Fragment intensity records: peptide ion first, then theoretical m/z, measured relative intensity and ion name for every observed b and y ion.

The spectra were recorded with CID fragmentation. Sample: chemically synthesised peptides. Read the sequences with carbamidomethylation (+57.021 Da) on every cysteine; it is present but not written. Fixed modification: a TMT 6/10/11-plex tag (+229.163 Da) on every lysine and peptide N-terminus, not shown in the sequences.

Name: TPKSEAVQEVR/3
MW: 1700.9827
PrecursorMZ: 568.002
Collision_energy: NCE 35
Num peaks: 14
175.12 4 y1+
274.19 25 y2+
331.22 6 b1+
393.27 2 b3++
501.31 11 b5++
536.82 11 b6++
586.36 10 b7++
630.36 1 y5+
650.39 22 b8++
686.39 30 y10++
701.39 9 y6+
714.91 100 b9++
764.44 12 b10++
917.47 1 y8+

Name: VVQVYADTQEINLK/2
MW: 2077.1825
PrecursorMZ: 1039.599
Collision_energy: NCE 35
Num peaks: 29
329.24 22 b1+
376.28 29 y1+
428.31 20 b2+
489.36 17 y2+
556.37 75 b3+
603.40 32 y3+
655.43 69 b4+
712.39 1 y10++
716.49 35 y4+
761.92 2 y11++
818.50 52 b5+
825.95 7 y12++
845.53 32 y5+
889.53 25 b6+
973.59 11 y6+
1004.56 100 b7+
1074.64 85 y7+
1105.61 15 b8+
1189.66 34 y8+
1233.67 9 b9+
1260.70 51 y9+
1362.71 23 b10+
1423.76 83 y10+
1475.79 23 b11+
1522.83 25 y11+
1589.84 9 b12+
1650.89 23 y12+
1702.92 17 b13+
1749.96 24 y13+

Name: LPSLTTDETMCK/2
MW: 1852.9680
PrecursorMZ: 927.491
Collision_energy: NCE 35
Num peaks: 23
343.25 29 b1+
376.28 6 y1+
440.31 1 b2+
527.34 5 b3+
536.31 12 y2+
640.42 6 b4+
667.35 10 y3+
741.47 6 b5+
756.37 17 y11++
768.39 19 y4+
842.52 4 b6+
897.44 40 y5+
957.55 26 b7+
1012.46 12 y6+
1086.59 8 b8+
1113.51 18 y7+
1187.64 4 b9+
1214.56 23 y8+
1318.68 3 b10+
1327.64 5 y9+
1414.68 4 y10+
1478.71 3 b11+
1511.73 100 y11+

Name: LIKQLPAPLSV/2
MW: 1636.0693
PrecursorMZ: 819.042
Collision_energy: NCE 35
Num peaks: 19
318.20 1 y3+
343.25 4 b1+
415.26 23 y4+
456.34 4 b2+
486.29 2 y5+
527.87 35 b5++
576.40 10 b6++
583.34 20 y6+
611.92 100 b7++
660.44 7 b8++
696.43 5 y7+
716.99 88 b9++
760.50 55 b10++
941.65 21 b4+
1054.74 81 b5+
1151.79 2 b6+
1181.75 7 y9+
1222.83 44 b7+
1294.83 3 y10+

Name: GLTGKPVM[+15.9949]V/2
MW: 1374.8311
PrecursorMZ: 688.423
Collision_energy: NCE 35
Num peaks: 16
265.12 4 y2+
287.19 9 b1+
400.28 16 b2+
458.31 70 b5++
461.24 13 y4+
501.32 13 b3+
506.83 6 b6++
556.37 100 b7++
558.34 5 b4+
629.88 34 b8++
818.50 3 y5+
875.52 12 y6+
915.60 40 b5+
976.57 13 y7+
1089.65 3 y8+
1111.72 3 b7+

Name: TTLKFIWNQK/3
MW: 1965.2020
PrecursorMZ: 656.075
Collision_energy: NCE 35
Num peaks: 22
331.22 3 b1+
376.28 13 y1+
432.27 3 b2+
451.81 22 b4++
504.33 12 y2+
525.34 42 b5++
545.35 4 b3+
581.88 100 b6++
618.38 34 y3+
674.92 19 b7++
711.44 8 y7++
731.94 17 b8++
767.98 5 y8++
795.97 16 b9++
804.46 57 y4+
818.50 24 y9++
902.61 2 b4+
917.54 10 y5+
1049.68 2 b5+
1064.61 8 y6+
1162.76 3 b6+
1348.84 1 b7+

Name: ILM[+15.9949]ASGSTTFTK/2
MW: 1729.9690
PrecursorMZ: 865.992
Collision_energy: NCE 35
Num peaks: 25
343.25 84 b1+
376.28 45 y1+
456.34 88 b2+
457.26 14 y6++
477.32 53 y2+
564.81 1 y9++
603.37 42 b3+
624.39 53 y3+
674.41 33 b4+
694.87 1 y11++
725.44 42 y4+
761.44 30 b5+
818.46 16 b6+
826.49 48 y5+
905.50 16 b7+
913.52 33 y6+
970.54 84 y7+
1006.54 14 b8+
1057.57 92 y8+
1107.59 16 b9+
1128.61 100 y9+
1254.66 16 b10+
1275.65 45 y10+
1355.71 15 b11+
1388.73 67 y11+

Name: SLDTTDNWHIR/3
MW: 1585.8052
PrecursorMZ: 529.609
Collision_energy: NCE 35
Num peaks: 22
175.12 18 y1+
213.13 12 y3++
288.20 41 y2+
306.17 12 y4++
363.20 53 y5++
420.71 21 y6++
425.26 100 y3+
430.29 15 b2+
471.23 26 y7++
521.76 38 y8++
545.31 100 b3+
611.34 44 y4+
646.36 35 b4+
650.31 74 b9++
706.85 47 b10++
725.38 32 y5+
747.41 21 b5+
840.41 35 y6+
862.44 44 b6+
941.46 6 y7+
976.48 26 b7+
1162.56 12 b8+

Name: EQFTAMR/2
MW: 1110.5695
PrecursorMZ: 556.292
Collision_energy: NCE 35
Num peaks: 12
175.12 22 y1+
306.16 3 y2+
359.21 49 b1+
377.20 6 y3+
478.24 11 y4+
487.27 26 b2+
625.31 15 y5+
634.34 21 b3+
735.39 45 b4+
753.37 44 y6+
806.42 100 b5+
937.47 52 b6+

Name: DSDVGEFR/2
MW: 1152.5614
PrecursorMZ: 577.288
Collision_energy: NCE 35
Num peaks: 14
175.12 5 y1+
304.16 1 y5++
322.19 76 y2+
345.20 12 b1+
432.23 3 b2+
508.25 3 y4+
547.26 100 b3+
607.32 92 y5+
646.32 10 b4+
703.35 11 b5+
722.35 2 y6+
809.38 14 y7+
832.39 90 b6+
979.46 9 b7+

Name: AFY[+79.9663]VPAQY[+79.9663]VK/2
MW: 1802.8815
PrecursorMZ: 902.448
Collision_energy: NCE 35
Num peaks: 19
301.21 10 b1+
376.28 31 y1+
448.28 11 b2+
475.34 11 y2+
691.31 34 b3+
718.37 13 y3+
752.35 1 y9++
790.37 98 b4+
846.43 2 y4+
887.43 6 b5+
917.47 10 y5+
958.46 15 b6+
1014.52 100 y6+
1086.52 10 b7+
1113.59 17 y7+
1329.55 6 b8+
1356.62 7 y8+
1428.62 17 b9+
1503.69 8 y9+

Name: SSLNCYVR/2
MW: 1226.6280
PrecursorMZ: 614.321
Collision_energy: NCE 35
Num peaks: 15
175.12 8 y1+
274.19 4 y2+
299.14 1 y4++
317.20 14 b1+
404.23 22 b2+
437.25 9 y3+
517.32 31 b3+
597.28 12 y4+
631.36 46 b4+
711.32 25 y5+
791.39 86 b5+
824.41 25 y6+
911.44 55 y7+
954.46 100 b6+
1053.52 81 b7+

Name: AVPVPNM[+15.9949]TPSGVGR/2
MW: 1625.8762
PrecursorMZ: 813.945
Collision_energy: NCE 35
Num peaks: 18
301.21 33 b1+
400.28 76 b2+
497.33 4 b3+
516.25 7 y10++
572.32 8 y6+
596.40 33 b4+
614.31 3 y12++
663.85 8 y13++
673.36 2 y7+
934.44 1 y9+
954.53 2 b7+
1031.49 31 y10+
1055.58 4 b8+
1130.56 2 y11+
1227.61 100 y12+
1326.68 9 y13+
1395.75 2 b12+
1452.77 1 b13+